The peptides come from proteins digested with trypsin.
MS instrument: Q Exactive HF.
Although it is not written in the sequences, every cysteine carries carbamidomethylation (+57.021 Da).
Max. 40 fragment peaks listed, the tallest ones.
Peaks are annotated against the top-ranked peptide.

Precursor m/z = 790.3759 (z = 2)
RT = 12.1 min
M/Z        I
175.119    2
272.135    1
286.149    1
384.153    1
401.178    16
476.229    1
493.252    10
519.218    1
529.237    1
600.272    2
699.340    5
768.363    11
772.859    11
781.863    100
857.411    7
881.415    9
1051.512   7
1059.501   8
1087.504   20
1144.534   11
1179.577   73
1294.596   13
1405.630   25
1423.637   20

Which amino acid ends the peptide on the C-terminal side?
Arginine, R.

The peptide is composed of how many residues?
Residue count: 15.

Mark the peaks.
- 175.119: y1 +R
- 493.252: y4 +GFN
- 881.415: y8
- 1051.512: y10 +AV
- 1179.577: y12 +GA
- 1294.596: y13 +D
- 1423.637: y14 +E
- 286.149: b2 +RE
- 401.178: b3 +D
- 529.237: b5 +GA
- 600.272: b6 +A
- 699.340: b7 +V
- 857.411: b9 +SA
- 1087.504: b11 +TE
- 1144.534: b12 +G
- 1405.630: b14 +FN
- 272.135: y2-17
- 476.229: y4-17
- 384.153: b3-17
- 768.363: b8-18
- 1059.501: a11
- 781.863: parent-17(2+)

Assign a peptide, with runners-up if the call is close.
REDGAAVSATEGFNR (prob. 99%)

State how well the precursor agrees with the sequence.
By calculation the m/z is 790.3766, which means an error of -0.9 ppm.

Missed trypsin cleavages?
1, namely after R1.

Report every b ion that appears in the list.
b2, b3, b5, b6, b7, b9, b11, b12 and b14.